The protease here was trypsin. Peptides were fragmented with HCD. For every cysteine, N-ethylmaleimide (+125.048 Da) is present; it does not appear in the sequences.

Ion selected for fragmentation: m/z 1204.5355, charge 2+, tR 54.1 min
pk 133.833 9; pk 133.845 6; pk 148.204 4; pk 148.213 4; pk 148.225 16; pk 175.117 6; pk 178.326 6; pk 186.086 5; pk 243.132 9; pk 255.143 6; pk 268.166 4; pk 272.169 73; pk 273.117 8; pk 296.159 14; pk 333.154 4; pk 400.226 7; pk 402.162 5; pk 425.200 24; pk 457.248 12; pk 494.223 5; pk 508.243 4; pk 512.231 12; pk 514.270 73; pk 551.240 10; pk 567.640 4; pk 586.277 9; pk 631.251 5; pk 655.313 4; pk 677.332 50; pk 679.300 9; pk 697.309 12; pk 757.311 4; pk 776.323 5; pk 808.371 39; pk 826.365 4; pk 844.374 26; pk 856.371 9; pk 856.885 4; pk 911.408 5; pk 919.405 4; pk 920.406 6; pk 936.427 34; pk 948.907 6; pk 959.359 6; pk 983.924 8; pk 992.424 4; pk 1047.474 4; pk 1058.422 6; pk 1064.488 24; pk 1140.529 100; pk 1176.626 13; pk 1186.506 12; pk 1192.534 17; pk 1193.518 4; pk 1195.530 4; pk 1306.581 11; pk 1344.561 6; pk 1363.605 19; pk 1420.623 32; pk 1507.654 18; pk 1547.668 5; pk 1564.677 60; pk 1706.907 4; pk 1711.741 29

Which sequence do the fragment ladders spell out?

The precursor appears at m/z 1204.5355 with charge 2+; its neutral mass is 2407.056 Da.

y fragments, read from the C-terminus, starting with one water and one proton (19.018):
y1 175.117: +156.099 = R
y2 272.169: +97.052 = P
y3 400.226: +128.057 = Q
y4 457.248: +57.022 = G
y5 514.270: +57.022 = G
y6 677.332: +163.062 = Y
y7 808.371: +131.039 = M
y8 936.427: +128.056 = Q
y9 1064.488: +128.061 = Q
y10 1192.534: +128.046 = Q
y11 1306.581: +114.047 = N
y12 1363.605: +57.024 = G
y13 1420.623: +57.018 = G
y14 1507.654: +87.031 = S
y15 1564.677: +57.023 = G
y16 1711.741: +147.064 = F
Step from the final y ion to the whole peptide (MH+): 696.32 = a gap, left open

Beginning at a proton (1.007), read the b ions from the N-terminus:
b(n) 296.159: +295.152 = a gap, left open
b(n) 425.200: +129.041 = E
b(n) 512.231: +87.031 = S
b(n) 697.309: +185.078 = a gap that fits A + N, or G + Q (order open)
b(n) 844.374: +147.065 = F
b(n) 1344.561: +500.187 = a gap, left open

What the steps support is (295.152 Da)ES(185.078 Da)FGSGGNQQQMYGGQPR; they leave the rest open.

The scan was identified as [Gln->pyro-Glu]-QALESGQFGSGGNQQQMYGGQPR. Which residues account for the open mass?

- [Gln->pyro-Glu]-QAL: calculated 295.153, observed 295.152
- GQ: calculated 185.080, observed 185.078
Calculated mass 2407.061 Da; observed 2407.056 Da.

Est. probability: 99%
Interpreted peaks: 175.12 [y1], 186.09 [GQ internal], 243.13 [LE internal], 255.14 [y2-NH3], 268.17 [a3], 272.17 [y2], 273.12 [SGQ internal], 296.16 [b3], 333.15 [GQF internal], 400.23 [y3], 425.20 [b4], 457.25 [y4], 494.22 [b5-H2O], 512.23 [b5], 514.27 [y5], 551.24 [b6-H2O], 677.33 [y6], 679.30 [b7-H2O], 697.31 [b7], 808.37 [y7], 826.37 [b8-H2O], 844.37 [b8], 856.37 [y16 2+], 911.41 [y17-H2O 2+], 919.41 [y8-NH3], 920.41 [y17 2+], 936.43 [y8], 948.91 [y18 2+], 983.92 [y19-NH3 2+], 992.42 [y19 2+], 1064.49 [y9], 1192.53 [y10], 1195.53 [precursor-H2O 2+], 1306.58 [y11], 1344.56 [b14], 1363.61 [y12], 1420.62 [y13], 1507.65 [y14], 1547.67 [y15-NH3], 1564.68 [y15], 1711.74 [y16]